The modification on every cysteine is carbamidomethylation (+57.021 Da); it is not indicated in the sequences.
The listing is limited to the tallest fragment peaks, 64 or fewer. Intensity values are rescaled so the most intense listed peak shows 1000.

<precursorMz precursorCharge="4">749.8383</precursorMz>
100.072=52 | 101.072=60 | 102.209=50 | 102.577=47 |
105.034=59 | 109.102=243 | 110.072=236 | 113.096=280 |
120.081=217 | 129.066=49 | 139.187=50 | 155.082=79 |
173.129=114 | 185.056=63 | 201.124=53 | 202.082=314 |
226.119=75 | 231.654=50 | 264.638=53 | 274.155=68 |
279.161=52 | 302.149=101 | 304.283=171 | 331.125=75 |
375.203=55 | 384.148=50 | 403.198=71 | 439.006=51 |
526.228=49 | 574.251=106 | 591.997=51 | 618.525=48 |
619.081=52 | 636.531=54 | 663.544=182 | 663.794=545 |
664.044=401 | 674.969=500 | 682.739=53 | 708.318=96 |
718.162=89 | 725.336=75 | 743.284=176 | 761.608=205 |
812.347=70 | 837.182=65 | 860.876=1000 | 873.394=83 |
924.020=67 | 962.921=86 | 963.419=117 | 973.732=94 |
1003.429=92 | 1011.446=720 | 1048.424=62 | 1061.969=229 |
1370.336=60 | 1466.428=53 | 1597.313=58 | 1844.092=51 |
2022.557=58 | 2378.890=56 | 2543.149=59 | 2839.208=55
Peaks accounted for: 812.35 -> y13(2+); 860.88 -> y14(2+); 574.25 -> y14(3+); 962.92 -> y16(2+); 1011.45 -> y17(2+); 1061.97 -> y18(2+); 708.32 -> y18(3+); 202.08 -> b2; 331.13 -> b3; 873.39 -> b8; 185.06 -> b2-NH3; 743.28 -> b7-NH3; 155.08 -> PG internal; 302.15 -> PGF internal; 403.20 -> TPGF internal; 101.07 -> imm(Q); 110.07 -> imm(H); 120.08 -> imm(F); 963.42 -> y16(2+) iso1
Possible peptides:
#1 SNENSEVITPGFPPNHDQGEQYEHNR picked at isotope +1 [good]
Modifications: none | Chemical formula: C126H183N39O47 | Protein: Zinc transporter ZIP10 (SLC39A10, Q9ULF5) | Location: 240-265 | Species: Homo sapiens | Neutral mass: 2995.324 Da (M+1 peak)

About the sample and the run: The origin of the sample is Homo sapiens. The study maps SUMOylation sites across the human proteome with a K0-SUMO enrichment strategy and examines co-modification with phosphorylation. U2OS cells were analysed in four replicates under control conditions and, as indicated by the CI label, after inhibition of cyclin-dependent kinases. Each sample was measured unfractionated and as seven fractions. Sample conditions: strain: U2OS; material: cells; extract: SUMO-modified peptides enriched; method: Q Exactive HF, fractionated; fraction: fraction 6. Cleaved with trypsin. Frag. method: HCD.